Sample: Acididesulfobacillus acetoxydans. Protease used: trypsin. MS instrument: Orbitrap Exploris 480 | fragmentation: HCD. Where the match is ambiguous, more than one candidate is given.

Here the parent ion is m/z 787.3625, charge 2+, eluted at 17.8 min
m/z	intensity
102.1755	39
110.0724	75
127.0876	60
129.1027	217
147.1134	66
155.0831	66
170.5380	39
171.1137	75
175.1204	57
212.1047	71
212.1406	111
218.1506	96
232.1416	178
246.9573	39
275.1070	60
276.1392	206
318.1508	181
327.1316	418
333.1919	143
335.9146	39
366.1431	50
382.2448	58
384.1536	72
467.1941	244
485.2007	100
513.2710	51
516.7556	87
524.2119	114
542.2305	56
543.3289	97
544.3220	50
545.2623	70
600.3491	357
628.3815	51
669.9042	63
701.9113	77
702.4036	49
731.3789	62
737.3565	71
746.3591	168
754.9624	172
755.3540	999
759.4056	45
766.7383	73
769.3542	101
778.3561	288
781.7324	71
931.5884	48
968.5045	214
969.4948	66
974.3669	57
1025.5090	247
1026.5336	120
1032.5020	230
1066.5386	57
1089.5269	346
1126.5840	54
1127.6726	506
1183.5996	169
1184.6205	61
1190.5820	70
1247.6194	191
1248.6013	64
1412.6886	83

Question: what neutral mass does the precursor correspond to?
The expression (m/z − 1.00728) × 2 evaluates to 1572.710 Da.

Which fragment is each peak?
ion	m/z
a2	127.0876
b2	155.0831
y1	175.1204
b3	212.1047
y2	232.1416
b4	327.1316
y3	333.1919
b5-18	366.1431
b5	384.1536
b6-18	467.1941
b6	485.2007
y10^2	516.7556
b7-18	524.2119
b7	542.2305
y5	543.3289
y11^2	545.2623
y6	600.3491
prec-18^2	778.3561
y10-64	968.5045
b11	974.3669
y10	1032.5020
y11	1089.5269
y13-64	1183.5996
y12	1190.5820

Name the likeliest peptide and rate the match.
PGGDGTGPM[Oxidation]GMGPLTGR [90%] or PGGDGTGPMGM[Oxidation]GPLTGR [10%]
The peaks do not settle the modification site.